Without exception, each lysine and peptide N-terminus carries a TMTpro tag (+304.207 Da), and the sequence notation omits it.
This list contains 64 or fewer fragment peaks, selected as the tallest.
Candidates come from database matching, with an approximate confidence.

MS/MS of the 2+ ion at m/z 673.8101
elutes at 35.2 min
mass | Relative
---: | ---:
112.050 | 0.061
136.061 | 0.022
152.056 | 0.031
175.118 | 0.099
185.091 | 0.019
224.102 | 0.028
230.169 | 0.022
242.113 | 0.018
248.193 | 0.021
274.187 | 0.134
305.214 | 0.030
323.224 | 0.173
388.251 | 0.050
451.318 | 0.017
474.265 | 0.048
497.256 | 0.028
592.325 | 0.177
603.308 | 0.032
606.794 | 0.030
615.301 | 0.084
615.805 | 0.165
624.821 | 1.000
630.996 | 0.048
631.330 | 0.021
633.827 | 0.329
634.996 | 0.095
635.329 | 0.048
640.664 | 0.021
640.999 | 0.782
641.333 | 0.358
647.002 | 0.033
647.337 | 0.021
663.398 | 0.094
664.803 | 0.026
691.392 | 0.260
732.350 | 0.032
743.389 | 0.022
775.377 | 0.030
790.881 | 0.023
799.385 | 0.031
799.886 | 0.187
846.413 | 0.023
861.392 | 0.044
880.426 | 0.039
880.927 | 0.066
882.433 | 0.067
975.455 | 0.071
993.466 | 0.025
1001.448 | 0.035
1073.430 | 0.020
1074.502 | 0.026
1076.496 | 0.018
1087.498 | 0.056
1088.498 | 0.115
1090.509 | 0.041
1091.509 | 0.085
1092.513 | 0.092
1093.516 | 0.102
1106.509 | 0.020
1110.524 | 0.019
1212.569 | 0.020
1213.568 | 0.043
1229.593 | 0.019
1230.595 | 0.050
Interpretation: T[Phospho]EEEAEVR
Assignment confidence: 0.98
Other possibilities: nothing close
Error: -2.3 ppm | Backbone bonds with an ion: 6 of 7 | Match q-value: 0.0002 | Precursor neutral mass: 1345.606 Da | Order not shown by the fragments: A5-E6
Assigned peaks: 175.118 [y1]; 274.187 [y2]; 305.214 [whole tag]; 474.265 [y4]; 603.308 [y5]; 624.821 [parent-H3PO4^2]; 664.803 [parent-H2O^2]; 732.350 [y6]; 775.377 [b4-H3PO4]; 846.413 [b5-H3PO4]; 861.392 [y7]; 975.455 [b6-H3PO4]; 1073.430 [b6]

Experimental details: TMT-labelled peptides enriched for phosphopeptides (pS/pT/pY), fractionated, analysed by LC-MS with a 180 min gradient. The sample: fraction: 1. Protease used: trypsin. Fragmentation = HCD.